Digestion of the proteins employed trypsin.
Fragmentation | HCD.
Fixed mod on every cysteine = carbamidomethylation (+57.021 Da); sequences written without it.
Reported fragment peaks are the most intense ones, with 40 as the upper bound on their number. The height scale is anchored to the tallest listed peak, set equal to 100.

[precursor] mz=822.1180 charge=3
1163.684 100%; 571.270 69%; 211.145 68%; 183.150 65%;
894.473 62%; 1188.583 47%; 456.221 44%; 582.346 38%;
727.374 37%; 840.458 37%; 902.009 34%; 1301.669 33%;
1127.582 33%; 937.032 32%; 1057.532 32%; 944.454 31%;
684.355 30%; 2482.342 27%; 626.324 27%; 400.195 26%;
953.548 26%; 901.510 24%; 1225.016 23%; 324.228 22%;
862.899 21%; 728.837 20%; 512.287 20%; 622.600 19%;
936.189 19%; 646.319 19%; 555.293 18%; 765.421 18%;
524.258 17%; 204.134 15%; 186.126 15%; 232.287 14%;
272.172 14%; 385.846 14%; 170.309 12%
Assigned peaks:
183.150,a(2)
204.134,y(2)
211.145,b(2)
324.228,internal LPL
456.221,y(4)
512.287,b(5)
555.293,y(5)
582.346,y(11)++
626.324,y(6)
727.374,y(7)
765.421,b(8)
840.458,y(8)
894.473,b(9)
953.548,y(9)
1057.532,b(10)
1127.582,y(21)++
1163.684,y(11)
1188.583,b(11)
1301.669,b(12)
Top hit: IPPGFPGVEYMLPLLLTAVHDGK (95%)
Monoisotopic mass: 2463.3236 Da | Error: +3.5 ppm | Bond coverage: 14 of 22